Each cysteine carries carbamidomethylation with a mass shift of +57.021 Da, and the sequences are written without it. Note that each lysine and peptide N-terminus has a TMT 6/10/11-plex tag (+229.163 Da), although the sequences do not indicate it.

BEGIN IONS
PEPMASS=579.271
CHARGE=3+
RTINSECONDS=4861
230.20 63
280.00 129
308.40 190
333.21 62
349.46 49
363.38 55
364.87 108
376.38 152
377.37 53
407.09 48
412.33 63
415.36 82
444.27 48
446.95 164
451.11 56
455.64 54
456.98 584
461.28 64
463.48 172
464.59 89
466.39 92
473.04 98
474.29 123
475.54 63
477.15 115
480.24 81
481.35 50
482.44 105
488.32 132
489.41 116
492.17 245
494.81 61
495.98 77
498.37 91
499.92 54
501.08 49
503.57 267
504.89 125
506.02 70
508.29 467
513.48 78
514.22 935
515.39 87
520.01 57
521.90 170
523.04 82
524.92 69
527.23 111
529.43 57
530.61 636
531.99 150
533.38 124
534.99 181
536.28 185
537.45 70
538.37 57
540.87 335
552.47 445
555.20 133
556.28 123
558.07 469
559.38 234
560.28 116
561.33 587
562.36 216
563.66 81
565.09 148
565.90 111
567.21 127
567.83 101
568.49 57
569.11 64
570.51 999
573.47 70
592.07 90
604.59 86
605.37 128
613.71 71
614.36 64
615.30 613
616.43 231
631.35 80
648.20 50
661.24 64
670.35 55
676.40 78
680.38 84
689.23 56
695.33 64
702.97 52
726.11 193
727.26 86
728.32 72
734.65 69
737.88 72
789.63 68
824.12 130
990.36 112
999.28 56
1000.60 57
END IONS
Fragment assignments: y3 at 333.21 | y4 at 461.28 | y5 at 558.07 | y6 at 615.30 | y6++ at 308.40 | y7++ at 364.87 | y9++ at 456.98 | y12++ at 680.38 | b4 at 824.12 | b6++ at 504.89 | b7++ at 561.33 | b11++ at 737.88 | b3-H3PO4 at 559.38 | b7-H2O++ at 552.47 | b3-H3PO4 isotope at 560.28 | y6 isotope at 616.43
Candidate sequences:
- FS[Phospho]LS[Phospho]PSLGPQASR, probability 0.95
Mods: phosphorylation on S2 and phosphorylation on S4
Formula: C67[13C]4H117N18[15N]O27P2
Theoretical neutral mass: 1734.7946 Da
Intensity explained: 27%
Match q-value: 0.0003
Source protein: Protein FAM53C (FAM53C, Q9NYF3)
Position in protein: 231-243
Species: Homo sapiens

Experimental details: The sample was prepared from Homo sapiens. The digesting enzyme was trypsin. Spectra were acquired by CID fragmentation; the instrument was Orbitrap Fusion Lumos. Fragment tolerance: 0.5 m/z.